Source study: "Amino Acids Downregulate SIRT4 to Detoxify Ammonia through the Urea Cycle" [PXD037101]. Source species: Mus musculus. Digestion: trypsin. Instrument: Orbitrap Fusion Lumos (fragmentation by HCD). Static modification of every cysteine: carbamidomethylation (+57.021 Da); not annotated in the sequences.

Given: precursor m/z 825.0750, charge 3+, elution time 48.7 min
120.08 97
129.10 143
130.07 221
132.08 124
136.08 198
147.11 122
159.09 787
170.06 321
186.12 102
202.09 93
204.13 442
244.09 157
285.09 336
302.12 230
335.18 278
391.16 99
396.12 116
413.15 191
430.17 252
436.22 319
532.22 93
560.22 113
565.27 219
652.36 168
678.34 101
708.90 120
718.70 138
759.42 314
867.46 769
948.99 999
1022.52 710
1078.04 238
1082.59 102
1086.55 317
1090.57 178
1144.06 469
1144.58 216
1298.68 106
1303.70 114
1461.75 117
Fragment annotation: 147.11: y1 +K, 204.13: y2 +G, 335.18: y3 +M, 436.22: y4 +T, 565.27: y5 +E, 678.34: y6 +I, 1090.57: y10, 1303.70: y12 +GR, 652.36: y12²⁺, 708.90: y13²⁺ +L, 759.42: y14²⁺ +T, 867.46: y16²⁺ +SE, 948.99: y17²⁺ +Y, 1022.52: y18²⁺ +F, 1086.55: y19²⁺ +Q, 1144.06: y20²⁺ +D, 302.12: b2 +WD, 430.17: b3 +Q, 129.10: y1-H2O, 186.12: y2-H2O, 1078.04: y19-NH3²⁺, 413.15: b3-NH3, 560.22: b4-NH3, 244.09: int DQ, 391.16: int DQF, 120.08: F immonium, 136.08: Y immonium, 159.09: W immonium
Potential peptides:
1. WDQFYSETLGRPTTLIETMGK (0.99)
Formula: C111H169N27O35S | Theoretical neutral mass: 2472.1995 Da | Cleavages seen: 15 of 20 | Neutral mass: 2472.203 Da | Order not shown by the fragments: S6-E7, G10-R11, P12-L15